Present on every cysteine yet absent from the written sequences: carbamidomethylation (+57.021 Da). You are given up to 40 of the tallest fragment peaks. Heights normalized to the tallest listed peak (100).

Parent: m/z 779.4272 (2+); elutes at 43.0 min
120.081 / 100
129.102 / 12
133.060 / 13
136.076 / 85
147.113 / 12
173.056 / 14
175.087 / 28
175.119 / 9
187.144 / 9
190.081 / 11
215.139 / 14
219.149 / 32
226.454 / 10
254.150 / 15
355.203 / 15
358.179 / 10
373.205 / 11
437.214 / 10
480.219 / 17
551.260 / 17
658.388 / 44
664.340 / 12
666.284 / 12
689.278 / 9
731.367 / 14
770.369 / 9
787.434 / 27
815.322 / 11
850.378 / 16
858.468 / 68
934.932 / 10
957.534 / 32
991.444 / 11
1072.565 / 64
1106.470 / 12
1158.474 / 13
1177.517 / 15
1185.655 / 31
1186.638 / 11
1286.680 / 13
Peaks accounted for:
ion	m/z
y1 +R	175.119
y6	658.388
y7 +E	787.434
y8 +A	858.468
y9 +V	957.534
y10 +D	1072.565
y11 +L	1185.655
y12 +T	1286.680
b4	373.205
b3-H2O	254.150
b4-H2O	355.203
Likeliest peptide: GTLTLDVAEPISVSR
Assignment confidence: 99%
Modified residues: none | Calculated mass: 1556.8410 Da | Explained intensity: 37% | Bonds covered: 8 of 14 | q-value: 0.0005 | Residues whose order the peaks leave open: G1-L3, P10-S14

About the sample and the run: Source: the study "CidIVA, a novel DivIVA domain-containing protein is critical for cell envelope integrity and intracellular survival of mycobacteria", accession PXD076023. Sample conditions: organism: Mycobacterium smegmatis; material: cell lysate immunoprecipitate; treatment: anti-FLAG pull-down; time: 12 h growth. The sample was digested using trypsin. Instrument = orbitrap; fragmentation = HCD.